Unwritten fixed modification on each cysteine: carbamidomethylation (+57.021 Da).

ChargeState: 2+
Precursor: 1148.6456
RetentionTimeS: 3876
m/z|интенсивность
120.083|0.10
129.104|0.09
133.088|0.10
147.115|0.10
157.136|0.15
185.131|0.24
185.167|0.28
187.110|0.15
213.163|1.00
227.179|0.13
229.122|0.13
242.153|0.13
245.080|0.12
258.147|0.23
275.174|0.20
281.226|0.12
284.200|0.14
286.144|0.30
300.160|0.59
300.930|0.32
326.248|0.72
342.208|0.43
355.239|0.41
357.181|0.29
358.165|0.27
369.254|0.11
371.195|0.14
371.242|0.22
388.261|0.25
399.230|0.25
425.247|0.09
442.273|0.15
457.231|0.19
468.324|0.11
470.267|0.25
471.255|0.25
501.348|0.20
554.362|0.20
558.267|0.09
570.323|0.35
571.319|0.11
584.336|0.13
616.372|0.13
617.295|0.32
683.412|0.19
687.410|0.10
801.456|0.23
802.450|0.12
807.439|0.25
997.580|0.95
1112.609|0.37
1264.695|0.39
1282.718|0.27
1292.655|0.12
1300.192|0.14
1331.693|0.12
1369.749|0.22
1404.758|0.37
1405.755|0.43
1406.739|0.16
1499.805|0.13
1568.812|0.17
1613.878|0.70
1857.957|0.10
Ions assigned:
- 147.12: y1
- 275.17: y2
- 388.26: y3
- 501.35: y4
- 616.37: y5
- 687.41: y6
- 801.46: y7
- 997.58: y9
- 1112.61: y10
- 1282.72: y12
- 1369.75: y13
- 1613.88: y15
- 807.44: y15^2
- 1857.96: y17
- 213.16: b2
- 326.25: b3
- 554.36: b5
- 683.41: b6
- 129.10: y1-18
- 258.15: y2-17
- 1264.70: y12-18
- 1499.81: y14-17
- 185.17: a2
- 227.18: int. IL
- 229.12: int. LD
- 242.15: int. LQ
- 245.08: int. DE
- 286.14: int. GLD
- 300.16: int. ADL
- 342.21: int. ILD
- 355.24: int. LLQ
- 358.17: int. LDE
- 425.25: int. LDPV
- 470.27: int. DLLQ
- 120.08: F immonium
Putative peptide: LVILDEPFSGLDPVNADLLQK - 0.99
Molecular formula: C105H170N24O33
Calculated monoisotopic mass: 2295.2362 Da
Precursor error: +17.6 ppm
Share of listed intensity explained: 65%
Protein's organism: Carnobacterium maltaromaticum
Residues whose order the peaks leave open: L1-V2, P7-F8, G10-L11, P13-V14

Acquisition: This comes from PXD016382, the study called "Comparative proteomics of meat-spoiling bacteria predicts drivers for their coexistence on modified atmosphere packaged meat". Experimental condition: material: bacterial cells; medium: meat simulation medium; time: exponential growth phase. For digestion, trypsin was used. Precursors were fragmented using HCD; instrument: Q Exactive HF-X.